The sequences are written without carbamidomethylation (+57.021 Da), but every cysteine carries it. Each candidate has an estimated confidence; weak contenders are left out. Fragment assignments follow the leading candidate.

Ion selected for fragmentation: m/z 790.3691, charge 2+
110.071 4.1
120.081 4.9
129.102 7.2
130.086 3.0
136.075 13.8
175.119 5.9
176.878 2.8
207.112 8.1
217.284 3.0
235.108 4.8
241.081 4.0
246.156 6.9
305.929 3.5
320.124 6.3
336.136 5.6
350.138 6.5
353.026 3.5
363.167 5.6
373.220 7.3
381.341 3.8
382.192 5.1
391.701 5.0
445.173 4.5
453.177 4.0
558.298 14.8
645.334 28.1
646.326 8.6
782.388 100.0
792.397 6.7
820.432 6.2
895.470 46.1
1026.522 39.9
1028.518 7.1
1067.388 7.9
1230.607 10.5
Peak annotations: 110.071 -> H immonium | 120.081 -> F immonium | 136.075 -> Y immonium | 175.119 -> y1 | 207.112 -> a2 | 235.108 -> b2 | 320.124 -> internal DGF | 336.136 -> internal GFM | 350.138 -> b3 | 373.220 -> y3 | 382.192 -> internal MIH | 391.701 -> y7^2 | 558.298 -> y5 | 645.334 -> y6 | 782.388 -> y7 | 895.470 -> y8 | 1026.522 -> y9 | 1230.607 -> y11
Suggested sequence: YADGFMIHSGQPTR - firm, 99%
Modifications: none; Calculated mass: 1578.7249 Da; Precursor mass error: -0.8 ppm; Explained intensity: 78%; From protein: Small ribosomal subunit protein uS3 (RPS3, A0A1D8PSV5); Protein positions: 153-166

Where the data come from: The biological material was derived from Candida albicans. Experimental condition: strain: T0; genotype: wild type; material: cells; medium: YPD; time: exponential phase (OD 1.0-1.5). The sample was digested using trypsin. What were the spectra measured on? Q Exactive.